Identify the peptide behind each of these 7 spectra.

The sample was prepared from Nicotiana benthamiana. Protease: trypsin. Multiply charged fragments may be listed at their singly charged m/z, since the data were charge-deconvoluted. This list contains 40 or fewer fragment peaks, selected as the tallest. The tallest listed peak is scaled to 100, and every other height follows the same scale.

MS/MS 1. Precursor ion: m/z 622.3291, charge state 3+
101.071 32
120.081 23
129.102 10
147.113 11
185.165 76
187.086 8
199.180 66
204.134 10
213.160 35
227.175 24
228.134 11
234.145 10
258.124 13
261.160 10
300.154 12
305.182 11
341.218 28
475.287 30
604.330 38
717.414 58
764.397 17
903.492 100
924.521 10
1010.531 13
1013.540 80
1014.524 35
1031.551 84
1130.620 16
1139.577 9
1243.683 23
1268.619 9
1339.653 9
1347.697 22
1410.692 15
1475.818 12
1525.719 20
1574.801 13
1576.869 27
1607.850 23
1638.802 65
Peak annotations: imm. F 120.08, y1-H2O 129.10, y1 147.11, a2 199.18, y2 204.13, b2 227.18, LDA internal 300.15, y7 764.40, y9 1010.53, y10 1139.58, y11 1268.62, y12 1339.65, y13 1410.69, y14 1525.72, y15-CH4SO 1574.80, y15 1638.80
Best hit: LILDAAEEFVGM(ox)KVEGK 0.99
Precursor mass error: +0.1 ppm | Share of listed intensity explained: 29% | Bonds covered: 10 of 16

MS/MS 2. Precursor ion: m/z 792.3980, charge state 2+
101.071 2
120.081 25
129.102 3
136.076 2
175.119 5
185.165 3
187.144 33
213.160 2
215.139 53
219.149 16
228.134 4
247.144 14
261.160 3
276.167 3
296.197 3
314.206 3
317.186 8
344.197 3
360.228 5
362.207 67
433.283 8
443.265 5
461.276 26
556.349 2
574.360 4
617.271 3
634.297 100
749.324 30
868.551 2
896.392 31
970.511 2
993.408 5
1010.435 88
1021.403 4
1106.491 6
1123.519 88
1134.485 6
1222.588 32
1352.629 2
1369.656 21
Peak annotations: imm. F 120.08, y1 175.12, VI-CO internal 185.17, a2 187.14, VI internal 213.16, b2 215.14, FV-CO internal 219.15, IN internal 228.13, FV internal 247.14, LF internal 261.16, y2 276.17, b3-H2O 344.20, LFV internal 360.23, b3 362.21, a4 433.28, b4-H2O 443.27, b4 461.28, b5-H2O 556.35, b5 574.36, y5-NH3 617.27, y5 634.30, y6 749.32, y7 896.39, y8-NH3 993.41, y8 1010.44, y9-NH3 1106.49, y9 1123.52, y10 1222.59, y11-NH3 1352.63, y11 1369.66
Best hit: TLFVINFDPTC(cam)TR 0.99
Precursor mass error: +0.1 ppm | Share of listed intensity explained: 95% | Bonds covered: 9 of 12

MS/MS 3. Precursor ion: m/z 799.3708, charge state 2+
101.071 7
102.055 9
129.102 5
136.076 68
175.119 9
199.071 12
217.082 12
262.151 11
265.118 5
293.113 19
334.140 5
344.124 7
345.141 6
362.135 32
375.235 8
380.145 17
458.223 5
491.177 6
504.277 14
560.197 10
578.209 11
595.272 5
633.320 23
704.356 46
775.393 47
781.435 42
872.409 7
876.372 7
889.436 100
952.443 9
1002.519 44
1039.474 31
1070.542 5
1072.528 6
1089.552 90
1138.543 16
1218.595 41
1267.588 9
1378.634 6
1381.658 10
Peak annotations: a1 102.06, imm. Y 136.08, y1 175.12, b2-H2O 199.07, b2 217.08, y2 262.15, YE-CO internal 265.12, YE internal 293.11, b3-H2O 362.14, y3 375.24, b3 380.15, b4-H2O 491.18, y4 504.28, b5-H2O 578.21, y5 633.32, y6 704.36, y7 775.39, y8-NH3 872.41, b8-H2O 876.37, y8 889.44, y9 1002.52, y10-NH3 1072.53, y10 1089.55, y11 1218.60, y12 1381.66
Best hit: ESYESLNAAEELSR 0.99
Precursor mass error: +0.2 ppm | Share of listed intensity explained: 79% | Bonds covered: 12 of 13

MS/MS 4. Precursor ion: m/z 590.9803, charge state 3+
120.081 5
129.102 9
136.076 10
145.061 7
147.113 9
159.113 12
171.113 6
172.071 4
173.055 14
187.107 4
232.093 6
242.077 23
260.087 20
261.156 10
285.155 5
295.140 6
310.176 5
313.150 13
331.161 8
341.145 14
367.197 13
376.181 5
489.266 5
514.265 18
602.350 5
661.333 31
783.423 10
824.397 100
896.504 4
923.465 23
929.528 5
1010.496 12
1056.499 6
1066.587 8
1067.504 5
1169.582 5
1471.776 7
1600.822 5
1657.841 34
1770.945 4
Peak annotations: y1-H2O 129.10, imm. Y 136.08, y1 147.11, b2 171.11, y2 261.16, y3 376.18, y4 489.27, y5 602.35, b7-H2O 824.40, y8 929.53, y9 1066.59, b10 1169.58, y12 1471.78, y13 1600.82, y14 1657.84
Best hit: IGEYELHDLVILDNK 0.99
Precursor mass error: -0.5 ppm | Share of listed intensity explained: 45% | Bonds covered: 10 of 14

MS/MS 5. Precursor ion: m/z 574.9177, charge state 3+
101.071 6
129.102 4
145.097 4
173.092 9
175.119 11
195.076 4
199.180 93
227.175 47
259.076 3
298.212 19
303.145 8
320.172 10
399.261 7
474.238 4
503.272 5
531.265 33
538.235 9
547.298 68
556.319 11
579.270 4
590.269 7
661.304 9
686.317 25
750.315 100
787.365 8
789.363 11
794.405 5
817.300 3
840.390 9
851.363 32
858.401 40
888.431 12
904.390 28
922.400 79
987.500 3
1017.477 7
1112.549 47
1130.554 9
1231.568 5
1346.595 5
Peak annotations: a1 101.07, y1 175.12, b2-NH3 259.08, y4 590.27, y5 661.30, y6 789.36, b7-H2O 817.30, y7 888.43, y8 987.50, y10 1231.57, y11 1346.60
Best hit: QM(ox)TDDEVVQAHYDR 0.90
Precursor mass error: -0.1 ppm | Share of listed intensity explained: 9% | Bonds covered: 8 of 13

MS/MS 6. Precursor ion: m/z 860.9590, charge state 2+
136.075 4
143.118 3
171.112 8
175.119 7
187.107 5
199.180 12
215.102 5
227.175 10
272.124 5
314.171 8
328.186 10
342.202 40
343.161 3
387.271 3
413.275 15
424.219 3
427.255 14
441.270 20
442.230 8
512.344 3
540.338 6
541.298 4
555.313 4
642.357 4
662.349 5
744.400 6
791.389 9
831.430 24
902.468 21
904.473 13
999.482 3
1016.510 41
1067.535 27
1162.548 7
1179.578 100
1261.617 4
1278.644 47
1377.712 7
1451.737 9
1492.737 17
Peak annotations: imm. Y 136.08, a2 143.12, b2 171.11, b5-H2O 424.22, b5 442.23, b6 541.30, y7 662.35, y8 791.39, y9 904.47, y10 1067.54, y14 1451.74
Best hit: VAVGDVIYIESNSGAVK 0.99
Precursor mass error: -0.5 ppm | Share of listed intensity explained: 17% | Bonds covered: 8 of 16

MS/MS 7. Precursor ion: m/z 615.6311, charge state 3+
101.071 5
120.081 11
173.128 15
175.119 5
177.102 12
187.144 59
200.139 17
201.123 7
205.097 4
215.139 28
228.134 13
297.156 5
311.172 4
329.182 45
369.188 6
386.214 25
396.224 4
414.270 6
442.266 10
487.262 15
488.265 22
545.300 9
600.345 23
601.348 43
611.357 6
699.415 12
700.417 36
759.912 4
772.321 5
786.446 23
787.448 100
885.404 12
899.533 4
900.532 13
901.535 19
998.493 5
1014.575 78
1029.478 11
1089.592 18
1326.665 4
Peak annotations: imm. Q 101.07, imm. F 120.08, y1 175.12, a2 177.10, b2 205.10, y6 772.32, y7 885.40, y8 998.49, y11 1326.67
Best hit: GFDQATNLILDESHER 0.90
Precursor mass error: +0.8 ppm | Share of listed intensity explained: 9% | Bonds covered: 6 of 15